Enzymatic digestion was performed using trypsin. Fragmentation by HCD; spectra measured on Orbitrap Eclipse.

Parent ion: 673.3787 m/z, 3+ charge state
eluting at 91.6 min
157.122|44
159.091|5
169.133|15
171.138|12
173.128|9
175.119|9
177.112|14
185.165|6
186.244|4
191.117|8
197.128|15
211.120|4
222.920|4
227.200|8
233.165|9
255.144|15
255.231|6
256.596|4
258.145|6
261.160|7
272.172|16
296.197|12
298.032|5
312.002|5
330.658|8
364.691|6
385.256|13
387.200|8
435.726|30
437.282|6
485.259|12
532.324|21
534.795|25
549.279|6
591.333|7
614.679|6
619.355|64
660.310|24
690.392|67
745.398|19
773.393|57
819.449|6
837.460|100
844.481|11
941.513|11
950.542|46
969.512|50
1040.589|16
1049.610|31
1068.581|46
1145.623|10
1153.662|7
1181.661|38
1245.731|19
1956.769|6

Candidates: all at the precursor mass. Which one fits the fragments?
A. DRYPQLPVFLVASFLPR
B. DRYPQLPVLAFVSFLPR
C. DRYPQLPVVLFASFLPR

C, sequence DRYPQLPVVLFASFLPR. Matching the b and y ions to the spectrum gives 15 for A, 14 for B and 21 for C.

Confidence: very high, 99%
Assignments: 837.460 (y7) | 690.392 (y6) | 619.355 (y5) | 773.393 (b6) | 969.512 (b8) | 950.542 (y8) | 1068.581 (b9) | 1181.661 (b10) | 1049.610 (y9) | 435.726 (b7²⁺) | 534.795 (b9²⁺) | 660.310 (b5) | 532.324 (y4) | 745.398 (a6) | 1245.731 (y11) | 272.172 (y2) | 1040.589 (a9) | 169.133 (int PV-CO) | 255.144 (y2-NH3) | 197.128 (int PV) | 385.256 (y3) | 296.197 (int PVV) | 485.259 (b8²⁺) | 941.513 (a8) | 175.119 (y1) | 233.165 (int LF-CO) | 330.658 (b5²⁺) | 387.200 (b6²⁺) | 261.160 (int LF) | 591.333 (b10²⁺) | 819.449 (y7-H2O)